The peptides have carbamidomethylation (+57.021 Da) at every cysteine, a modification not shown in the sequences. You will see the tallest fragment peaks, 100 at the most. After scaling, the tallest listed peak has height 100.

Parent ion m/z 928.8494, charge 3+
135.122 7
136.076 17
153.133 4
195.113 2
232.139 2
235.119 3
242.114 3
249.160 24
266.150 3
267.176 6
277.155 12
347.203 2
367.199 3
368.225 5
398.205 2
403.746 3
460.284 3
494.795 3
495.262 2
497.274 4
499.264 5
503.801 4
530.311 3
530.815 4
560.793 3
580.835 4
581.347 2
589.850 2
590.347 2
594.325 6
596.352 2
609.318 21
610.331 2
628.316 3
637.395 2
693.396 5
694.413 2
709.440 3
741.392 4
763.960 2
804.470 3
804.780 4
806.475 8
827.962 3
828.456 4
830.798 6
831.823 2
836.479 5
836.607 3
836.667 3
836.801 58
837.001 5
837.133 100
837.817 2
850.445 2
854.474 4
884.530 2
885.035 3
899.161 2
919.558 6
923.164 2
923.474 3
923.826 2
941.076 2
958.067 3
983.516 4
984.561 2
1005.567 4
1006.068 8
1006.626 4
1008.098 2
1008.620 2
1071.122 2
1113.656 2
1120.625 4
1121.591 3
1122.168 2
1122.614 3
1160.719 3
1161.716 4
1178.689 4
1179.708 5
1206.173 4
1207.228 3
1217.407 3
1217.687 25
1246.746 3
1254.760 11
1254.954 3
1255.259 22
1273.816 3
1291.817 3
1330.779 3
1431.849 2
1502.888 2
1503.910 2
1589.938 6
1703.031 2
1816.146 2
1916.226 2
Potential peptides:
  YLPPATQVVLISATLPHEILEMTNK[+6.0201]: very high
Mods: a heavy SILAC label on K25 | Molecular formula: C121[13C]6H208N30O37S | Theoretical neutral mass: 2783.5239 Da | Precursor error: +0.9 ppm | Matched intensity: 53% | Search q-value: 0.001 | Organism: Homo sapiens | Precursor neutral mass: 2783.526 Da | Order not fixed by the main ion series: Y1-L2, P4-L15, L20-E21
Explained peaks: 153.133 y1+, 267.176 y2+, 368.225 y3+, 499.264 y4+, 741.392 y6+, 854.474 y7+, 983.516 y8+, 560.793 y9++, 609.318 y10++, 1206.173 y22++, 836.801 y23+++, 277.155 b2+, 135.122 y1-H2O+, 1178.689 b11-NH3+, 249.160 a2+, 923.164 parent-NH3+++, 266.150 internal PPA, 367.199 internal PPAT, 398.205 internal PATQ, 495.262 internal PPATQ, 497.274 internal PATQV, 594.325 internal PPATQV, 136.076 Y immonium, 837.133 y23+++ 13C, 1179.708 b11-NH3+ 13C

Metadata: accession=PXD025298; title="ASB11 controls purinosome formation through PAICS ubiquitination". Taxonomy: Homo sapiens. The sample: material: kidney cells; treatment: proteasome inhibitor MG132; dose: 1 mM; time: 16 hours; medium: SILAC DMEM with 10% dialyzed fetal bovine serum; extract: K-ε-GG ubiquitin remnant peptide enrichment; method: SILAC (heavy Arg10/Lys6 vs light), Orbitrap Elite; silac mix: ASB11 overexpression (heavy) vs empty vector (light). Peptides were produced with trypsin as the protease. Fragment ions were generated by HCD.